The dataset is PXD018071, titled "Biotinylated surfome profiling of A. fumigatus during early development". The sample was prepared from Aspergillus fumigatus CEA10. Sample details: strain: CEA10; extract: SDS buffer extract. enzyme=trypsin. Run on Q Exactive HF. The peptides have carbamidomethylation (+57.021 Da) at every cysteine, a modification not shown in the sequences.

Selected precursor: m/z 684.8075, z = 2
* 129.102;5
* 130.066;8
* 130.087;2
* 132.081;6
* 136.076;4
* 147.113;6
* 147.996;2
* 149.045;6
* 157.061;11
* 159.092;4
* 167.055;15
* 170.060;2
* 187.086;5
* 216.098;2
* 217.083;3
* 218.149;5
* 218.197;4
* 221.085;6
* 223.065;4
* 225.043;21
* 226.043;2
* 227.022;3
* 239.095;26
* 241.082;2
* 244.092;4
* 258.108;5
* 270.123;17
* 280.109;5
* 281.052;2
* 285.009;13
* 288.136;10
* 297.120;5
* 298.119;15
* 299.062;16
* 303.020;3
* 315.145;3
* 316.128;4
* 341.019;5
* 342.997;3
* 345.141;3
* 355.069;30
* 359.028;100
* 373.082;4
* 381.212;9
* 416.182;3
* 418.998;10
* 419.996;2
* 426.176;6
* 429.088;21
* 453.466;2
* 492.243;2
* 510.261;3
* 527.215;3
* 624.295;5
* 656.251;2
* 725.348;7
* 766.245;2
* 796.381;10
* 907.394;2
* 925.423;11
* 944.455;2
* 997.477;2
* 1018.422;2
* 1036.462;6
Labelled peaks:
y1: 147.113
y2: 218.149
y3: 381.212
y5: 624.295
y6: 725.348
y7: 796.381
y8: 925.423
b2: 316.128
y1-H2O: 129.102
y1-NH3: 130.087
y4-H2O: 492.243
y9-NH3: 1036.462
b2-H2O: 298.119
b3-H2O: 426.176
a2: 288.136
int. TNE: 345.141
imm Y: 136.076
imm W: 159.092
Candidate sequences:
  EWQEATNEYAK (prob. 0.99)
Modified residues: none; Formula: C60H85N15O22; Monoisotopic mass: 1367.5994 Da; Share of listed intensity explained: 22%; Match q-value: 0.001; From protein: Cytochrome c oxidase polypeptide V (COX5, A0A229Y462)